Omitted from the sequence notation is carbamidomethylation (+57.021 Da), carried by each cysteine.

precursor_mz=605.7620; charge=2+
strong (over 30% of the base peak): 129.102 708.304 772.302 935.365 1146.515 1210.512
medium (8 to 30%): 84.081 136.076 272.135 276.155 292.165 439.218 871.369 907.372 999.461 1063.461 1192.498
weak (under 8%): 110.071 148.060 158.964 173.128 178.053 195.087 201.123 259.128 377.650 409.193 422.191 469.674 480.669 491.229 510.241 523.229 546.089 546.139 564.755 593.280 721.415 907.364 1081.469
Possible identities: {"RDHTM[+15.9949]DYKE": "99%"}
Chemical formula: C49H75N15O19S
Monoisotopic mass: 1209.5084 Da
Cleavages seen: 6 of 8
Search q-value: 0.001
Protein match: Serine/threonine-protein kinase Sgk3 (SGK3, Q96BR1)
Neutral mass: 1209.509 Da
Peptide ends: one end was not made by the enzyme
Order not shown by the fragments: R1-D2, M5-D6
Matched peaks: 84.081 -> imm K-NH3; 110.071 -> imm H; 136.076 -> imm Y; 148.060 -> y1; 259.128 -> y2-NH3; 272.135 -> b2; 276.155 -> y2; 377.650 -> b6-H2O²⁺; 409.193 -> b3; 422.191 -> y3-NH3; 439.218 -> y3; 510.241 -> b4; 523.229 -> b8-H2O²⁺; 593.280 -> b5-CH4SO; 708.304 -> b6-CH4SO; 772.302 -> b6; 871.369 -> b7-CH4SO; 907.372 -> a7; 935.365 -> b7; 999.461 -> b8-CH4SO; 1063.461 -> b8; 1210.512 -> p

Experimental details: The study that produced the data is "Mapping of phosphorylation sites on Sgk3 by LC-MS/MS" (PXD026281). The sample was obtained from Homo sapiens. The study maps phosphorylation sites on recombinant human Sgk3 kinase purified from two expression hosts, insect Sf9 cells and human HEK 293T cells, to check stimulation loop, turn motif and hydrophobic motif phosphorylation. Each purified protein was digested with GluC and analysed by LC-MS/MS. Conditions of this sample: strain: Sf9 insect cells (expression host); material: purified recombinant Sgk3 protein; extract: GluC digest. The proteins were cleaved with Glu-C. Spectrometer: Q Exactive. Charge deconvolution was applied to those fragments whose charge was readable.